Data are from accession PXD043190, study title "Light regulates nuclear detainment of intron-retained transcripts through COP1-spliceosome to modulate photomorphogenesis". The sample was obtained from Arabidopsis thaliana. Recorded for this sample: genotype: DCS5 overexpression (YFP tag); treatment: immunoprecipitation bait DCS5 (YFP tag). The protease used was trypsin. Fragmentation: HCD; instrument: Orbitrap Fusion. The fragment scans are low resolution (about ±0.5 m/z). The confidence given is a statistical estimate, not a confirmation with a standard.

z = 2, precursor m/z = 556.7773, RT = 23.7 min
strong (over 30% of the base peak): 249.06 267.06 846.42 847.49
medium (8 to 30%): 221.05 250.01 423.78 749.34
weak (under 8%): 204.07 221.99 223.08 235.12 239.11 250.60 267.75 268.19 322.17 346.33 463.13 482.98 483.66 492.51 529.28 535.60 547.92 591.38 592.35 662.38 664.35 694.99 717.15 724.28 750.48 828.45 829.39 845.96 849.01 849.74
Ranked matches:
1. EHPSAGPVYR (prob. 99%)
Modified residues: none
Matched intensity: 82%
Backbone bonds with an ion: 4 of 9
Stretches of unproven order: E1-H2, G6-R10
Ions assigned: 846.42 (y8); 847.49 (y8 iso1); 267.06 (b2); 249.06 (b2-H2O); 423.78 (y8^2); 749.34 (y7); 662.38 (y6); 591.38 (y5); 750.48 (y7 iso1); 547.92 (precursor-H2O^2); 239.11 (a2); 829.39 (y8-NH3); 592.35 (y5 iso1); 828.45 (y8-H2O)